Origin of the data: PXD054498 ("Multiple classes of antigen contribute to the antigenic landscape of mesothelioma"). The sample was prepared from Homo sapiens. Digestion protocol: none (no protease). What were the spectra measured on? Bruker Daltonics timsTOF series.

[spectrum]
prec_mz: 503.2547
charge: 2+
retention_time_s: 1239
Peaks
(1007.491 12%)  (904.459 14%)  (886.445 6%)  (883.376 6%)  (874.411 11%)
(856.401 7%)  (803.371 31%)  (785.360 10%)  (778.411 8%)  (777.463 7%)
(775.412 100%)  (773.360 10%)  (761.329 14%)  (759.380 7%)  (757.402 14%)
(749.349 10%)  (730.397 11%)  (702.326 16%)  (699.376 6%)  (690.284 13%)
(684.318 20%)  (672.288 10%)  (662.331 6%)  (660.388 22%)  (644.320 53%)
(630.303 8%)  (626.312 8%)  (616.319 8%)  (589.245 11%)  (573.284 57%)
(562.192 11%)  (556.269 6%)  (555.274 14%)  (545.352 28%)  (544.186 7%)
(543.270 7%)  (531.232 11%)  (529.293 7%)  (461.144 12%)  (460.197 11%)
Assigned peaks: 545.35 (y5+) | 660.39 (y6+ +D) | 775.41 (y7+ +D) | 904.46 (y8+ +E) | 461.14 (b4+) | 562.19 (b5+ +T) | 690.28 (b6+ +K) | 803.37 (b7+ +I) | 874.41 (b8+ +A) | 757.40 (y7-H2O+) | 886.45 (y8-H2O+) | 544.19 (b5-H2O+) | 672.29 (b6-H2O+) | 785.36 (b7-H2O+) | 856.40 (b8-H2O+) | 460.20 (internal DDTK)
Putative IDs:
1. TEDDTKIAL (0.99)
PTMs: none | Bonds covered: 8 of 8 | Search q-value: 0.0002 | Protein's organism: Homo sapiens